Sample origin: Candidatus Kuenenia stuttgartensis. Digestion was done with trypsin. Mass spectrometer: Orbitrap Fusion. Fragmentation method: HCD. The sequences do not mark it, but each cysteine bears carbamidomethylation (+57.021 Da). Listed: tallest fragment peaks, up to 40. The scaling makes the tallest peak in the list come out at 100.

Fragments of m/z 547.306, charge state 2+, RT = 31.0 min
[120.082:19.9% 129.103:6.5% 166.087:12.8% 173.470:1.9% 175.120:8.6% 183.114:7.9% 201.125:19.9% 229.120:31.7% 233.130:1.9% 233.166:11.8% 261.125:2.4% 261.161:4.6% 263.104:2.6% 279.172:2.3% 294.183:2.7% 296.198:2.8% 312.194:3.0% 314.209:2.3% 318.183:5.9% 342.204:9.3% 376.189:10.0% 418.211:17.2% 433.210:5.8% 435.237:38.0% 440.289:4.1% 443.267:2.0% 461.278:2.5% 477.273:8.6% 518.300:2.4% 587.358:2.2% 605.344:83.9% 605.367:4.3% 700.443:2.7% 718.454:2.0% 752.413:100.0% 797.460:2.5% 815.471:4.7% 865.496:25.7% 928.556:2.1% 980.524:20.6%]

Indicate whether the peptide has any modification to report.
None.

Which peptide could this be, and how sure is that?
{"LDIFGIPYR": "high"}

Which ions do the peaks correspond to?
y1	175.120
y3	435.237
y5	605.344
y6	752.413
y7	865.496
y8	980.524
b2	229.120
b3	342.204
y3-NH3	418.211
a2	201.125
a3	314.209
int PY-CO	233.130
int IF-CO	233.166
int PY	261.125
int IF	261.161
int IFG	318.183
int DIF	376.189
int DIFG	433.210
imm. F	120.082

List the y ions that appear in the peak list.
y1, y3, y5, y6, y7 and y8.

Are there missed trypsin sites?
The peptide contains none.

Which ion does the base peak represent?
It is y6 at m/z 752.413: the last 6 residues (FGIPYR), charge 1+.

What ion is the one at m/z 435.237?
m/z 435.237: y3, the last 3 residues (PYR), charge 1+.